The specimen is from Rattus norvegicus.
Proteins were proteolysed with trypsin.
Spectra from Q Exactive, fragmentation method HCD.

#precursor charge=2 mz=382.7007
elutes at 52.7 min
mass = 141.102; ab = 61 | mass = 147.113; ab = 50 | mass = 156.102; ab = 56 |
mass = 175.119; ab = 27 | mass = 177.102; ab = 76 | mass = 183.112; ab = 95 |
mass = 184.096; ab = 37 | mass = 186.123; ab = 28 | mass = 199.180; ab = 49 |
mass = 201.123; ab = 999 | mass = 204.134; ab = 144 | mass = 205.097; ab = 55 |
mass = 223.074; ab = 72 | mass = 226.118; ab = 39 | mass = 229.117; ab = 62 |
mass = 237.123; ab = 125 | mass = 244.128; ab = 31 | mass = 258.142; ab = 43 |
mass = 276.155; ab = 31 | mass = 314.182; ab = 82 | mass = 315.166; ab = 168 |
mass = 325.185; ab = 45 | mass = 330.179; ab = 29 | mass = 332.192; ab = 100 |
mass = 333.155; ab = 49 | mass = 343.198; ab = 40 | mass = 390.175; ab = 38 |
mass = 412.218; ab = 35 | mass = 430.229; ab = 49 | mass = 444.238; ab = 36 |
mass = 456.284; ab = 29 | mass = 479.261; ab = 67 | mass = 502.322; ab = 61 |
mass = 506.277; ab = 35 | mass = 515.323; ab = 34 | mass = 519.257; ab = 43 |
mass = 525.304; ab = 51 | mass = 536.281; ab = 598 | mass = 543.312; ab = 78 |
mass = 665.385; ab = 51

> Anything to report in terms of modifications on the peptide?
No reportable modification.

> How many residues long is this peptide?
Length: 7 residues.

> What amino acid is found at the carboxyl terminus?
The residue is lysine (K).

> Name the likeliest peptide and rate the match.
1) DLGFQGK [0.99]

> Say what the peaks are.
147.11 = y1, 177.10 = int(GF-CO), 186.12 = y2-H2O, 201.12 = a2, 204.13 = y2, 205.10 = int(GF), 229.12 = b2, 258.14 = a3, 314.18 = y3-H2O, 315.17 = y3-NH3, 325.19 = y6²⁺, 332.19 = y3, 333.16 = int(GFQ), 390.18 = int(GFQG), 479.26 = y4, 519.26 = y5-NH3, 536.28 = y5

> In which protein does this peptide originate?
Microtubule-associated protein 1A (Map1a, P34926), residues 701 to 707; the same sequence is also encoded elsewhere (other genes: 2).

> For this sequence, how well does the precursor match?
The mass error is +0.5 ppm, as the calculated m/z is 382.7005.

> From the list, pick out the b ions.
b2.

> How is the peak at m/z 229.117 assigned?
m/z 229.117 is identified as b2, representing the first 2 residues (DL), charge 1+.